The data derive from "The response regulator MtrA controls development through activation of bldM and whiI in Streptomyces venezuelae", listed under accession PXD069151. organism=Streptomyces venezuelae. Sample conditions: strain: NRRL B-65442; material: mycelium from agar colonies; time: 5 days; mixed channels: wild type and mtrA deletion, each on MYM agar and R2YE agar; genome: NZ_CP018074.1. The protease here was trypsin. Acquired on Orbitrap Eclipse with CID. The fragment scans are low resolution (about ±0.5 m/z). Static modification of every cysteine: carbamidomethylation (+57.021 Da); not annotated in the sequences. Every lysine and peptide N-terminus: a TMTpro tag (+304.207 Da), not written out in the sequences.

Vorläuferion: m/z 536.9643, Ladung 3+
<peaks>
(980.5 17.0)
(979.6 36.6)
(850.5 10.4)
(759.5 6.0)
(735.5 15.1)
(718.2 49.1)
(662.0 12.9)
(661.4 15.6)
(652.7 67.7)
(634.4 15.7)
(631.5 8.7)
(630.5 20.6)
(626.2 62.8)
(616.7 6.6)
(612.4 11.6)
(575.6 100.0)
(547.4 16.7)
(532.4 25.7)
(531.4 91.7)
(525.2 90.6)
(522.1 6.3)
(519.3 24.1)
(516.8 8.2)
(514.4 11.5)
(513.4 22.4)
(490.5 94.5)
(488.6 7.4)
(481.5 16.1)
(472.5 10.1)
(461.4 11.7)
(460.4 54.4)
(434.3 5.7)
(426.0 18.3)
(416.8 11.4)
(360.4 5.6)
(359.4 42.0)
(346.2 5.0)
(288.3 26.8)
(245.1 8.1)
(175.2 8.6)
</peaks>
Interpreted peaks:
b8 2+: 575.6
b6 2+: 490.5
y5: 531.4
b10-H2O 2+: 652.7
b9 2+: 626.2
y4: 460.4
b11 2+: 718.2
y3: 359.4
b6: 979.6
y2: 288.3
y5 M+1: 532.4
y5-H2O: 513.4
y6: 630.5
b5 2+: 426.0
b6 M+1: 980.5
b2: 547.4
b6-H2O 2+: 481.5
b3: 634.4
b10 2+: 661.4
b4: 735.5
y4 M+1: 461.4
b5: 850.5
y6 M+1: 631.5
y1: 175.2
y9 2+: 488.6
y7: 759.5
b1: 434.3
y3 M+1: 360.4
Plausible peptides:
- EISTDEVATAIR | 99%
PTMs: only the fixed ones
Molecular formula: C62[13C]7H118N16[15N]2O25
Error: +1.2 ppm
Matched intensity: 81%
Residues whose order the peaks leave open: none